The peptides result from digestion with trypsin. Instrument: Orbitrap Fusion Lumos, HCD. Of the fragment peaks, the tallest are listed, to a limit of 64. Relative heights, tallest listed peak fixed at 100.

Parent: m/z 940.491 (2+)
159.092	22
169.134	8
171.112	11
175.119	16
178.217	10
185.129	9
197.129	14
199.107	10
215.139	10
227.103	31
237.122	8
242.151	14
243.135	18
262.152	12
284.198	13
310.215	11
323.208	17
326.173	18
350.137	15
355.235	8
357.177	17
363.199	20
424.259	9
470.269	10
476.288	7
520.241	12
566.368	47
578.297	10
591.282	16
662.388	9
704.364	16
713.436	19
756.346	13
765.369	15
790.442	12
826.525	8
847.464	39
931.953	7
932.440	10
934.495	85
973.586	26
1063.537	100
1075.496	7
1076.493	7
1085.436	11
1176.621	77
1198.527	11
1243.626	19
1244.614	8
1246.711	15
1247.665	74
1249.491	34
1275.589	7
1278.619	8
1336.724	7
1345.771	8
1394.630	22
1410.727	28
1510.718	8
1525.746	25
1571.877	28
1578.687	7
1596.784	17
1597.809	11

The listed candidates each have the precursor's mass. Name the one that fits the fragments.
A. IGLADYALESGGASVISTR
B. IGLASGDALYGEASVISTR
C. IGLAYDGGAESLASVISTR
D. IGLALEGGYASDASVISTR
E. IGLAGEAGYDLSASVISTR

Selected: A, IGLADYALESGGASVISTR.

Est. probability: 0.99
Interpreted peaks: {"1063.54": "y11", "934.50": "y10", "1176.62": "y12", "1247.67": "y13", "847.46": "y9", "1410.73": "y14", "1525.75": "y15", "363.20": "y3", "243.14": "int(LE)", "1596.78": "y16", "357.18": "int(GLAD)", "175.12": "y1", "704.36": "b7", "350.14": "int(ADY)", "242.15": "int(GLA)", "284.20": "b3", "790.44": "y8", "171.11": "b2", "215.14": "int(LE-CO)", "185.13": "int(LA)", "662.39": "y6", "355.24": "b4", "476.29": "y4"}